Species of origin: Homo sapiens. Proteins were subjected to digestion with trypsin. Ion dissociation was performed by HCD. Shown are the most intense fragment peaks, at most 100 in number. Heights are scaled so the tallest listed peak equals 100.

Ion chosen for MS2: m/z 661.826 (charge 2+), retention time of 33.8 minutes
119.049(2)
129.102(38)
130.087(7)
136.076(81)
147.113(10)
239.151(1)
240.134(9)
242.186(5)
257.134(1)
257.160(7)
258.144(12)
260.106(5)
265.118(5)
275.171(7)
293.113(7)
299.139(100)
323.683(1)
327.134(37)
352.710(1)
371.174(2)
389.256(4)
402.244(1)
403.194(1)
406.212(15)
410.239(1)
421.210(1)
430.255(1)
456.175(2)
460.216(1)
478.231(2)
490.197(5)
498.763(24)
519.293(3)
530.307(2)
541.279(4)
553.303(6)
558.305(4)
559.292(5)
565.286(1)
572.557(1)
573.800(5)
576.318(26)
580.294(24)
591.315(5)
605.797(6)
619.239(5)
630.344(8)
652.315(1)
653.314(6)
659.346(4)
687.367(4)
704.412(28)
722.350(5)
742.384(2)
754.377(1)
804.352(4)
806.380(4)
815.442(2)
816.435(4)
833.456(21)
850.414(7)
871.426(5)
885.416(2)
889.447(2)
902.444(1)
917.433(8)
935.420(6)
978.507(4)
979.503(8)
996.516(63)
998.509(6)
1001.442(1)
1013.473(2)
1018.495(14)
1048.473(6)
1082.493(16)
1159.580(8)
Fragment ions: 129.10 (y1-H2O), 130.09 (y1-NH3), 136.08 (Imm-Y), 147.11 (y1), 257.16 (y2-H2O), 258.14 (y2-NH3), 260.11 (int. MQ), 265.12 (int. YE-CO), 275.17 (y2), 293.11 (int. YE), 299.14 (a2), 327.13 (b2), 352.71 (y6++), 403.19 (int. YEK-H2O), 406.21 (y3), 421.21 (int. YEK), 456.18 (int. YYE), 478.23 (int. YEKG), 490.20 (b3), 498.76 (y8++), 519.29 (y4), 559.29 (y5-NH3), 576.32 (y5), 580.29 (y9++), 619.24 (b4), 653.31 (precursor-NH3++), 704.41 (y6), 804.35 (b6), 815.44 (y7-H2O), 816.44 (y7-NH3), 833.46 (y7), 889.45 (a7), 917.43 (b7), 978.51 (y8-H2O), 996.52 (y8), 1048.47 (b8), 1159.58 (y9)
Potential peptides:
* YYYEKGIMQK: 99%
Formula: C62H91N13O17S
Share of listed intensity explained: 78%
Observed mass: 1321.637 Da
Order taken from the database: none